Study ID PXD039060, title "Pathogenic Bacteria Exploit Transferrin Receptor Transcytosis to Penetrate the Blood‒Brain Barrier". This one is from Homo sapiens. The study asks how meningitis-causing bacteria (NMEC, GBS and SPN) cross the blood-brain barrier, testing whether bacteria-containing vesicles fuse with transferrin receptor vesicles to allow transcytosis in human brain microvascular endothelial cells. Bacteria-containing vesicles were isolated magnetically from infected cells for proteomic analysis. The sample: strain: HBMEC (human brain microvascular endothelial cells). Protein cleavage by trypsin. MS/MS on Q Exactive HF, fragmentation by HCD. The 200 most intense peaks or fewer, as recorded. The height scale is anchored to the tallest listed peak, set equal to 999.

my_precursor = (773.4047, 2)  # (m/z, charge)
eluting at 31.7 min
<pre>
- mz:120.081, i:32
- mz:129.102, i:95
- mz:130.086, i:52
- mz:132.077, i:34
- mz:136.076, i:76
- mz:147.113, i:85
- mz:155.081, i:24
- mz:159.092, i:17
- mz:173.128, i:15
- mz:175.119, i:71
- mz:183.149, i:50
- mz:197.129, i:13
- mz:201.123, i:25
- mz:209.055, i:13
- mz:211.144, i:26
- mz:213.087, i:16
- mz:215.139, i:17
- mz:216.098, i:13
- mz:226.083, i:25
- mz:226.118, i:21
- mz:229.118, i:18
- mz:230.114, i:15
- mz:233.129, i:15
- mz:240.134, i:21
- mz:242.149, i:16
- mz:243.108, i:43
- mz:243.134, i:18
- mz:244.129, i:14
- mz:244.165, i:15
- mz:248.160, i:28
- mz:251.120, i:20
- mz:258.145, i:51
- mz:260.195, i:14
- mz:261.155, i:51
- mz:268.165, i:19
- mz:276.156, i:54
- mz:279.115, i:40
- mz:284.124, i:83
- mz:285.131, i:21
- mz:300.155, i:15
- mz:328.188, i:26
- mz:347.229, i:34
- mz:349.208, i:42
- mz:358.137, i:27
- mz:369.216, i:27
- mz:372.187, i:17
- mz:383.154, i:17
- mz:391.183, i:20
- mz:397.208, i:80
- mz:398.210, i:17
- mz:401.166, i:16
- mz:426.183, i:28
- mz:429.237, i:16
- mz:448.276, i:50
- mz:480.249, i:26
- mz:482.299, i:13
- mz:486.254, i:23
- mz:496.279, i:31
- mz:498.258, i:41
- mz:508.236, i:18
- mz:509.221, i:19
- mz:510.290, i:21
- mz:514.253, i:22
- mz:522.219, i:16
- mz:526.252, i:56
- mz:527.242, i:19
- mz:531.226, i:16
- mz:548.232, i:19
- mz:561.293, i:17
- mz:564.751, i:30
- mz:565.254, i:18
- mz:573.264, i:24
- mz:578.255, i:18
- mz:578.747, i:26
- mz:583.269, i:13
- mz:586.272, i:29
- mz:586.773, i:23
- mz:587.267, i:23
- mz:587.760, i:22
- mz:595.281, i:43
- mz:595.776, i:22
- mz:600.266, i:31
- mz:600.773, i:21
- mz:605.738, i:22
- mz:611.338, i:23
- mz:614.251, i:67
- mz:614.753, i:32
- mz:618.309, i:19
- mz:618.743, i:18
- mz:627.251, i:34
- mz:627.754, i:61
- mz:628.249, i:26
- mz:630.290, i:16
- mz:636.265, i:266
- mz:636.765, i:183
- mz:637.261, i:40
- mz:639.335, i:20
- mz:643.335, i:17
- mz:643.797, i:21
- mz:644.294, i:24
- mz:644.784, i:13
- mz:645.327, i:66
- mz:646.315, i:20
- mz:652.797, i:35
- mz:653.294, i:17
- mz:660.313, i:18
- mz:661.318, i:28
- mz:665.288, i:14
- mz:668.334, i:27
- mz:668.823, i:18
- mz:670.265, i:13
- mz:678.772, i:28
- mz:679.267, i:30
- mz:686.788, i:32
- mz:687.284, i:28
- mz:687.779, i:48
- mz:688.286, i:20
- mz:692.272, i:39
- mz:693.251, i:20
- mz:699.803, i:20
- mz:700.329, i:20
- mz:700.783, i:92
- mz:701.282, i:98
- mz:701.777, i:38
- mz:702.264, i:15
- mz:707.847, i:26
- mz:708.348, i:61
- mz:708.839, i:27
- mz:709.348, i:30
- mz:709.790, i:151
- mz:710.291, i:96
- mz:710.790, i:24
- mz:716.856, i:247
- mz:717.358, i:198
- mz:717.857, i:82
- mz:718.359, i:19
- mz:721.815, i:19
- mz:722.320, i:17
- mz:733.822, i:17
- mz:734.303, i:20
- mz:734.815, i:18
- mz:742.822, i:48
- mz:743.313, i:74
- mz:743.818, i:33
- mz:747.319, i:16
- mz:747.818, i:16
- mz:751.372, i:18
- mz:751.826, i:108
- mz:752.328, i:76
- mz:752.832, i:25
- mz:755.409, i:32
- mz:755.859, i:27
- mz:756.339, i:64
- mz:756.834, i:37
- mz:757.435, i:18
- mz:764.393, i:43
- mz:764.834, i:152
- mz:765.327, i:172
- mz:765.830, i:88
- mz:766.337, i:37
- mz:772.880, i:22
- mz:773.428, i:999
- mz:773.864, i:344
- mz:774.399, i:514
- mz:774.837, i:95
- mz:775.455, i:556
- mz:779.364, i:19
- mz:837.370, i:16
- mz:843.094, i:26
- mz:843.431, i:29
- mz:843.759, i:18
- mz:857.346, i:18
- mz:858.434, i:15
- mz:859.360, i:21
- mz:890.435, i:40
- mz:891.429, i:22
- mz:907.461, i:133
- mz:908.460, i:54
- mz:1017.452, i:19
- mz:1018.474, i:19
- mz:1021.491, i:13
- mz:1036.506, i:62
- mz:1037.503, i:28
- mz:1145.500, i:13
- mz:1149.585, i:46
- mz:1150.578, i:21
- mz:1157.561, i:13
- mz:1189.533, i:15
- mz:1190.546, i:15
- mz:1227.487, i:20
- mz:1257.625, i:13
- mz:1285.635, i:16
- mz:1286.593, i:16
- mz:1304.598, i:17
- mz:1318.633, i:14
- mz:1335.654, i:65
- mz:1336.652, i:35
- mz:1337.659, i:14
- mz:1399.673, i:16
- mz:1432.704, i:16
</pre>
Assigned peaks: {"147.113": "y1 +K", "261.155": "y2 +N", "561.293": "y5 +ATQ", "1036.506": "y9", "1149.585": "y10 +L", "1335.654": "y12 +GE", "668.334": "y12^2+", "1432.704": "y13 +P", "716.856": "y13^2+", "211.144": "b2 +LP", "268.165": "b3 +G", "397.208": "b4 +E", "510.290": "b5 +L", "661.318": "b6 +E(+21.98)", "1285.635": "b12", "1399.673": "b13 +N", "129.102": "y1-18", "130.086": "y1-17", "244.129": "y2-17", "372.187": "y3-17", "1318.633": "y12-17", "707.847": "y13-18^2+", "708.348": "y13-17^2+", "183.149": "a2", "369.216": "a4", "482.299": "a5", "764.393": "precursor-18^2+", "398.210": "b4 isotope", "717.358": "y13^2+ isotope", "717.857": "y13^2+ 2nd isotope", "718.359": "y13^2+ 3rd isotope", "1037.503": "y9 isotope", "1150.578": "y10 isotope", "1336.652": "y12 isotope", "1337.659": "y12 2nd isotope"}
Rank 1: LPGELEPVQATQNK with a sodium ion in place of a proton (+21.982 Da) (unlocalised) [0.90]
Source protein: Eukaryotic translation initiation factor 3 subunit G (EIF3G, O75821)
Position in protein: 196-209
Organism: Homo sapiens
Precursor neutral mass: 1544.795 Da